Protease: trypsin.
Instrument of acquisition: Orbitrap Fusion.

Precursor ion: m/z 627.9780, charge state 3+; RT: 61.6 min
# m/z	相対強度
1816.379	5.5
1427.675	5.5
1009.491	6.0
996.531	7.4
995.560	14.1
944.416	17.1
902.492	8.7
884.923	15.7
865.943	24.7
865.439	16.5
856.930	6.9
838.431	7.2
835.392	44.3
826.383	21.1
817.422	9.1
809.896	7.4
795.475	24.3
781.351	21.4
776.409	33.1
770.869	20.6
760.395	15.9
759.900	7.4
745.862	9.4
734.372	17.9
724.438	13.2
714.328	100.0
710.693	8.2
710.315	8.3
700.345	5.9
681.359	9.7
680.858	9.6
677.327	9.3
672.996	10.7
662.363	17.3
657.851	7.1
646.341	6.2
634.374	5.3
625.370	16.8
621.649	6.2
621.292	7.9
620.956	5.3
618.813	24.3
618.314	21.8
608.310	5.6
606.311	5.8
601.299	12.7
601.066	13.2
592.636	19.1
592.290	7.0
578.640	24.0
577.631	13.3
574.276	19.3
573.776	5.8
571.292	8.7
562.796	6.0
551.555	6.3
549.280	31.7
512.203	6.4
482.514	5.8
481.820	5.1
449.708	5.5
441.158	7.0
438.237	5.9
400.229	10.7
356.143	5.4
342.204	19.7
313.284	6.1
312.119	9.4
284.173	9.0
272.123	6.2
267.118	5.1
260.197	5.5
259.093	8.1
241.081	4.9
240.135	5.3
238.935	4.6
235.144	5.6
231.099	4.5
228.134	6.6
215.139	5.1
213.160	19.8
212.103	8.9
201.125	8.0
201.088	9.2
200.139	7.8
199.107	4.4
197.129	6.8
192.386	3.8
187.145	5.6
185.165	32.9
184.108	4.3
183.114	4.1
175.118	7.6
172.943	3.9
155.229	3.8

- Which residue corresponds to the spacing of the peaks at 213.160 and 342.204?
  The step is 129.044; glutamate (E) has residue mass 129.043 and matches it.

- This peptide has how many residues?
  Length: 16 residues.

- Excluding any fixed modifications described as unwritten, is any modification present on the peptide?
  No modifications to list.

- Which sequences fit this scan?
  IVELPEEKDEEGNPQR
ID confidence: 99%
Alternative assignments: n/a

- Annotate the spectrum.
  y1 175.118, a2 185.165, b2 213.160, b3 342.204, y3 400.229, y5 571.292, y6 700.345, y12++ 714.328, y13++ 770.869, y14-H2O++ 826.383, y14++ 835.392, y15++ 884.923, y8 944.416

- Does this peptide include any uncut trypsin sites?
  1 found, after K8.